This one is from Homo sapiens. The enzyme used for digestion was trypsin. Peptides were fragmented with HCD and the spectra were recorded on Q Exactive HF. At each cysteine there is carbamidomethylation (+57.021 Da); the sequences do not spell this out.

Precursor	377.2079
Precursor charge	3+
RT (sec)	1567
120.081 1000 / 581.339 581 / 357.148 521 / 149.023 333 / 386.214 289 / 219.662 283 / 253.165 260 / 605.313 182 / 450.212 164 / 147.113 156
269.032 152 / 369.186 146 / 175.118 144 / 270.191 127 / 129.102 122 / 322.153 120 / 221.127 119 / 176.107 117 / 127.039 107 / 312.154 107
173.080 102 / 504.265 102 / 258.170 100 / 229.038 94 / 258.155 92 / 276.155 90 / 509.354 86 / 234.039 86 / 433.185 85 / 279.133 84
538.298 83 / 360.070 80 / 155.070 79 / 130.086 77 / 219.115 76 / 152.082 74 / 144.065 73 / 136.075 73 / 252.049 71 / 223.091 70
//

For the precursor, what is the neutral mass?
Neutral mass: 1128.602 Da; formula: (m/z − 1.00728) × 3.

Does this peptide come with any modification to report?
The answer is yes: oxidation on M8.

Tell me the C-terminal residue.
R, arginine.

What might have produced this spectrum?
LRPVDVQM(ox)R - 99%

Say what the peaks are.
175.118 -> y1 | 253.165 -> b2-17 | 258.155 -> y2-64 | 270.191 -> b2 | 312.154 -> internal-PVD | 322.153 -> y2 | 386.214 -> y3-64 | 433.185 -> y3-17 | 450.212 -> y3 | 581.339 -> b5

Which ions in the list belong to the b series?
b2 and b5.

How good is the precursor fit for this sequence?
Compared with the calculated m/z (377.2097), the error amounts to -4.9 ppm.

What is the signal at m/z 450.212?
The signal at m/z 450.212 corresponds to y3, namely the last 3 residues (QMR), charge 1+.

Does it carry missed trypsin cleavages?
No site was missed.